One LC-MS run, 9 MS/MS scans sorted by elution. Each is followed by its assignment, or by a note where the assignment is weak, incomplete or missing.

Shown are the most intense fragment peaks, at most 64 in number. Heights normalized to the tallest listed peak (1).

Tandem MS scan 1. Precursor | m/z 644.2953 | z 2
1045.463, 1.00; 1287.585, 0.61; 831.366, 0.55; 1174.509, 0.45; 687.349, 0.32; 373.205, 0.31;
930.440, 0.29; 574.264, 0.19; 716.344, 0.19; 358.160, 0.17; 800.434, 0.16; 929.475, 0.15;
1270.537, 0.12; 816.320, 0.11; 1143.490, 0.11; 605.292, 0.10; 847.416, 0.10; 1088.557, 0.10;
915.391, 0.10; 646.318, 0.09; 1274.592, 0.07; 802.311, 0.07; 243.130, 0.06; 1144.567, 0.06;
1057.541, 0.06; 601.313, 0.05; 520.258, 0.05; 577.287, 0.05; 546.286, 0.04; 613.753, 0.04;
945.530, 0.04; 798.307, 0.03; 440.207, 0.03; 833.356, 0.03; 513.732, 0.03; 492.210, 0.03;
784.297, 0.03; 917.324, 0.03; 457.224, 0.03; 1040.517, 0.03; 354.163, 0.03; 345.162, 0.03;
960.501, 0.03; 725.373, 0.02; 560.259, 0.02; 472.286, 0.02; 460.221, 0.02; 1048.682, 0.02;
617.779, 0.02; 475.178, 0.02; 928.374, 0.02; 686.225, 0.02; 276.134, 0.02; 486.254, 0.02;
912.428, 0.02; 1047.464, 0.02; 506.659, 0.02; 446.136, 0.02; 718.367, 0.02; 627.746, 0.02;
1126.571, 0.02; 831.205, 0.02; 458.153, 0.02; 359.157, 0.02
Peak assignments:
373.205 y3 +PEK
601.313 y5 +EV
716.344 y6 +D
831.366 y7 +D
930.440 y8 +V
1045.463 y9 +D
1174.509 y10 +E
243.130 b2 +IE
358.160 b3 +D
457.224 b4 +V
816.320 b7 +DDE
915.391 b8 +V
912.428 y8-H2O
798.307 b7-H2O
1287.585 precursor
Best match: IEDVDDEVPEK
Certainty: 99%
Next best: none in contention
Order not shown by the fragments: P9-K11

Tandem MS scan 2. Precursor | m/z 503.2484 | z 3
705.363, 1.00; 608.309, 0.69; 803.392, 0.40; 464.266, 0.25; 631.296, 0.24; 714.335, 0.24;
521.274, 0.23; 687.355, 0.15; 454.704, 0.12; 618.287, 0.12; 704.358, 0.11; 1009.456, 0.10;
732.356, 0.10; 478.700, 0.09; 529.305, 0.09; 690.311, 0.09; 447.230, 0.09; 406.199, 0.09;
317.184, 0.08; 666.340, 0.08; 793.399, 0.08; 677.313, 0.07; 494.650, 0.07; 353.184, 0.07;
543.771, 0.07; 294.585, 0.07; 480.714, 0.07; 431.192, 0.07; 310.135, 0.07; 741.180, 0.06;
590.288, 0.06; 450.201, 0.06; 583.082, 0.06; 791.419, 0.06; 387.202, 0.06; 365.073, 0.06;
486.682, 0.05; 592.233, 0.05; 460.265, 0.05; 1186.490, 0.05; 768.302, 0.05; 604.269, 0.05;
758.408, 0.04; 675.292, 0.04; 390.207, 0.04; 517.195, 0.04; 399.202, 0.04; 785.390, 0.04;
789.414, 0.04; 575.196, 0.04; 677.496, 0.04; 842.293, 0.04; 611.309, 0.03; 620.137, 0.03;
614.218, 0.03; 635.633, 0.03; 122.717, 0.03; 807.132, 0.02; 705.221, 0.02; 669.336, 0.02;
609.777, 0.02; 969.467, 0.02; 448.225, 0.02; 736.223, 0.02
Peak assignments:
464.266 y4
521.274 y5 +G
608.309 y6 +S
705.363 y7 +P
353.184 y7^2+
631.296 b5
732.356 b6 +T
803.392 b7 +A
447.230 y4-NH3
590.288 y6-H2O
687.355 y7-H2O
758.408 y8-H2O
543.771 y11-NH3^2+
387.202 b3-H2O
714.335 b6-H2O
785.390 b7-H2O
969.467 b9-H2O
704.358 a6
Best match: KFEPETAPSGFAAR
Certainty: 90%
Next best: none in contention
Order not shown by the fragments: K1-E5, F11-R14

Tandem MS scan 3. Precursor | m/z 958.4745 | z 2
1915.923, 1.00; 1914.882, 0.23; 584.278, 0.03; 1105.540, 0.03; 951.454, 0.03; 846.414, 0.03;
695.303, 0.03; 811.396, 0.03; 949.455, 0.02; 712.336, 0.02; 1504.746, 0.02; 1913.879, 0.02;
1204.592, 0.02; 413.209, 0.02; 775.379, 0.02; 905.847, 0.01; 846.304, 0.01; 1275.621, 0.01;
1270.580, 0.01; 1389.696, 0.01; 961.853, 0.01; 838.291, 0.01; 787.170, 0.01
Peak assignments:
775.379 y6
846.414 y7 +A
1105.540 y10 +SAT
1204.592 y11 +V
1275.621 y12 +A
1389.696 y14 +GG
413.209 b4
584.278 b6 +NG
712.336 b8 +GA
811.396 b9 +V
1270.580 b14
695.303 b8-NH3
951.454 b11-H2O
949.455 precursor-H2O^2+
1915.923 precursor
Best match: NQAVNGGAVSATAELEQEK
Certainty: 90%
Next best: none in contention
Order not shown by the fragments: N1-V4, S10-T12, L15-K19

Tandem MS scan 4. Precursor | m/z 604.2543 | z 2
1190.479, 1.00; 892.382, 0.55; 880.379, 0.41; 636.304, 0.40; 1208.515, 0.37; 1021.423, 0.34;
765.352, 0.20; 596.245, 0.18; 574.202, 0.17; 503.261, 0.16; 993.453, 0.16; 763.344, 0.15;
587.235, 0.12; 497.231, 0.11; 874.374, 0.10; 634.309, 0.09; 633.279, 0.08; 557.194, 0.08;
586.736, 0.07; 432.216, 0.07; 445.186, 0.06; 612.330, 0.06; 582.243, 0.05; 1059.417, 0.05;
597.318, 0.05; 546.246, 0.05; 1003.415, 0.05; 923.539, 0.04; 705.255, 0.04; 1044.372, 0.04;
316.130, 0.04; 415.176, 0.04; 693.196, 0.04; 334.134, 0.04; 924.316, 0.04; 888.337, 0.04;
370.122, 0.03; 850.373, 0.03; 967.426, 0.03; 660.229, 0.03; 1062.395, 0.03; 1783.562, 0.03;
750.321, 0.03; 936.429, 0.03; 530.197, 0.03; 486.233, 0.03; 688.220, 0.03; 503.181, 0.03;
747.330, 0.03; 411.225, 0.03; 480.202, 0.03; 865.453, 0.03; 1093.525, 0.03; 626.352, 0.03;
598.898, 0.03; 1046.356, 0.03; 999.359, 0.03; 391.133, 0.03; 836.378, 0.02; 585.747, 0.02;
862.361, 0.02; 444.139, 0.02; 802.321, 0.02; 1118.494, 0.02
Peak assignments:
503.261 y4
634.309 y5 +M
763.344 y6 +E
892.382 y7 +E
1021.423 y8 +E
316.130 b2 +WE
705.255 b5 +EEM
802.321 b6 +P
486.233 y4-NH3
874.374 y7-H2O
1003.415 y8-H2O
1044.372 b8-NH3
Best match: WEEEMPMQK
Certainty: 99%
Next best: none in contention
Order not shown by the fragments: M7-K9

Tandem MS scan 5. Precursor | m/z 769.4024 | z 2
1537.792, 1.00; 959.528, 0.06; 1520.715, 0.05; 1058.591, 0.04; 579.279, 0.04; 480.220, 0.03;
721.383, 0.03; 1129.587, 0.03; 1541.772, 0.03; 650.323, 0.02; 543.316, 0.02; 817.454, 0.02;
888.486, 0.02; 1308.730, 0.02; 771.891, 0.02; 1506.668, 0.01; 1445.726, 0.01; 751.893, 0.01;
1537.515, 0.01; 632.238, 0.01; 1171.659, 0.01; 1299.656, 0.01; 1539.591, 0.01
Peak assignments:
817.454 y8
888.486 y9 +A
959.528 y10 +A
1058.591 y11 +V
1171.659 y12 +I
1308.730 y13 +H
480.220 b4
579.279 b5 +V
650.323 b6 +A
1537.792 precursor
Best match: DNHIVAAGSITNAVR
Certainty: 90%
Next best: none in contention
Order not shown by the fragments: D1-N2, G8-R15

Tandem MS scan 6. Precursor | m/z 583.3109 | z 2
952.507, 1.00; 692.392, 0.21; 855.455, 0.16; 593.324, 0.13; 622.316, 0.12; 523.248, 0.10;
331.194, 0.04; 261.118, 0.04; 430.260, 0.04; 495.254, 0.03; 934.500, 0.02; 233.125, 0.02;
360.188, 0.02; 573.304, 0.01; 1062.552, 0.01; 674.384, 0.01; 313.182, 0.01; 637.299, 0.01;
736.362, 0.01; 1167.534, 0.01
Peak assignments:
331.194 y3 +PSK
430.260 y4 +V
593.324 y5 +Y
692.392 y6 +V
855.455 y7 +Y
952.507 y8 +P
573.304 b5
736.362 b6 +Y
313.182 y3-H2O
674.384 y6-H2O
934.500 y8-H2O
360.188 int. VPY
523.248 int. PYVY
622.316 int. PYVYV
Best match: NVPYVYVPSK
Certainty: 99%
Next best: none in contention
Order not shown by the fragments: N1-V2, P8-K10

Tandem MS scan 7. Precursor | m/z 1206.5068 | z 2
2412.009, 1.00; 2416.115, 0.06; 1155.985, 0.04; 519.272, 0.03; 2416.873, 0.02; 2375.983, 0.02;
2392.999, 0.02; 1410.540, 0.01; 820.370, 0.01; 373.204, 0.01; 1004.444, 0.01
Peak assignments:
519.272 y5
820.370 y8 +DDA
373.204 b4
2412.009 precursor
Best match: STAIVDSDDVEMDDVDDAPTSSK
Certainty: 60%
Next best: another sequence or form 40%

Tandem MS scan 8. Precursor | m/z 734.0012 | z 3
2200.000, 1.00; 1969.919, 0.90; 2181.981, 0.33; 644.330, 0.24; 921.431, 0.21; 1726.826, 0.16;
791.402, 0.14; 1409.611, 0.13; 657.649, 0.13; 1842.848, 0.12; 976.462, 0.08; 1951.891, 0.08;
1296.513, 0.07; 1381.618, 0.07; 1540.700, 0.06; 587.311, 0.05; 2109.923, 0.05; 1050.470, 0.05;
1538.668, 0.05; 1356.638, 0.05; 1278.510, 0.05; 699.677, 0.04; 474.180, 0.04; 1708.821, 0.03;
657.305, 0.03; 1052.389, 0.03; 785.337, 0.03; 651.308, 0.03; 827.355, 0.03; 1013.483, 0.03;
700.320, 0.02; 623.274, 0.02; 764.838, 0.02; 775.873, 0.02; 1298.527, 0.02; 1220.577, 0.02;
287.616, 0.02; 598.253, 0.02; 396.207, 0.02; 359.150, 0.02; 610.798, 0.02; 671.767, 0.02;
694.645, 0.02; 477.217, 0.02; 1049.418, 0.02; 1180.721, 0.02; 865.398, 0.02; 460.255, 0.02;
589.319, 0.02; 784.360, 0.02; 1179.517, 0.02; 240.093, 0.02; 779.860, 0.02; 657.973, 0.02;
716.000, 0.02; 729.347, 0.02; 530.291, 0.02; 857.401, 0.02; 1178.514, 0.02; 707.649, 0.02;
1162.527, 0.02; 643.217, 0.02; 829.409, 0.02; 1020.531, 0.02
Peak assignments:
530.291 y6
587.311 y7 +G
644.330 y8 +G
791.402 y9 +F
396.207 y9^2+
1356.638 y14
1726.826 y18
921.431 y19^2+ +D
1969.919 y20 +Q
657.305 y20^3+
700.320 y21^3+ +E
359.150 b3 +TEQ
474.180 b4 +D
1296.513 b12
1409.611 b13 +L
1708.821 y18-H2O
1951.891 y20-H2O
976.462 y20-H2O^2+
643.217 b6-NH3
1278.510 b12-H2O
1538.668 b14-H2O
827.355 b16-NH3^2+
1381.618 a13
2200.000 precursor
Best match: TEQDADLAHAEDLFGGAASGPK
Certainty: 90%
Next best: none in contention
Order not shown by the fragments: A5-A8, H9-D12, A17-K22

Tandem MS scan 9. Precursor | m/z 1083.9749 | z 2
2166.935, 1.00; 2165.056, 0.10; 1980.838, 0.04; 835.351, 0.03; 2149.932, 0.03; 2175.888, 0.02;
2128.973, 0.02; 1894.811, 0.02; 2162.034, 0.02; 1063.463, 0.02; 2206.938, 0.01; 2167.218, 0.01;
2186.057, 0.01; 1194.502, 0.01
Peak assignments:
835.351 y8
1063.463 y10 +DI
1194.502 y11 +M
1980.838 y19
2166.935 precursor
Best match: SVSGLGDEDIMDIDQESGSGR
Certainty: 60%
Next best: another sequence or form 40%

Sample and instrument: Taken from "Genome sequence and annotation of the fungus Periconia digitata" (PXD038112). Biological source: Periconia digitata. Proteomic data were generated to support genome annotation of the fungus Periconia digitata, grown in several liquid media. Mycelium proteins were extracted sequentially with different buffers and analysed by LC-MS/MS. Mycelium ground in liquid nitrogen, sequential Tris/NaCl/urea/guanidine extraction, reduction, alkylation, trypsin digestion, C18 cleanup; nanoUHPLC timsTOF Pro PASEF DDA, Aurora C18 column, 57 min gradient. Experimental condition: strain: Y3 (CNCM I-4278); material: mycelium. enzyme=trypsin. Measurements were performed with timsTOF Pro as the instrument.